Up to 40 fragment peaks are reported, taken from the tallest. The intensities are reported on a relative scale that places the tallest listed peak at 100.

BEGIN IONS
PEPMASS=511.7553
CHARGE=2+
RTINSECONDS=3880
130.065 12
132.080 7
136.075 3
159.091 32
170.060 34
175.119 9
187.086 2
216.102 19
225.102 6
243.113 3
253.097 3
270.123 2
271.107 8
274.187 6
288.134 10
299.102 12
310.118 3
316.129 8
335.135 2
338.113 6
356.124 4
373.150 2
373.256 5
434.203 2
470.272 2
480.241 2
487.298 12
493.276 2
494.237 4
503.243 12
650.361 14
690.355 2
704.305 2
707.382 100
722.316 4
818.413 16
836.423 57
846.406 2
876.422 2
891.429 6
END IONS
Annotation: y1 +R 175.119 | y2 +V 274.187 | y3 +V 373.256 | y4 +N 487.298 | y5 +Y 650.361 | y6 +G 707.382 | y7 +E 836.423 | b2 +WE 316.129 | b3 +G 373.150 | y4-17 470.272 | y6-17 690.355 | y7-18 818.413 | a2 288.134 | precursor-17^2 503.243 | internal GYN 335.135 | internal GYNV 434.203 | imm Y 136.075 | imm W 159.091
Putative peptide: WEGYNVVR (almost certain)
Modifications: none
Monoisotopic mass: 1021.4981 Da
Precursor error: -2.0 ppm
Matched intensity: 67%
Bond coverage: 7 of 7
Organism: Homo sapiens
Stretches of unproven order: none

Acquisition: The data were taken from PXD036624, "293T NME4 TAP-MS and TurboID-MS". Taxon: Homo sapiens. Conditions of this sample: strain: HEK293T; material: cells; treatment: bait: NME4. Proteins were digested with trypsin. The instrument was Q Exactive HF, and the fragmentation method was HCD.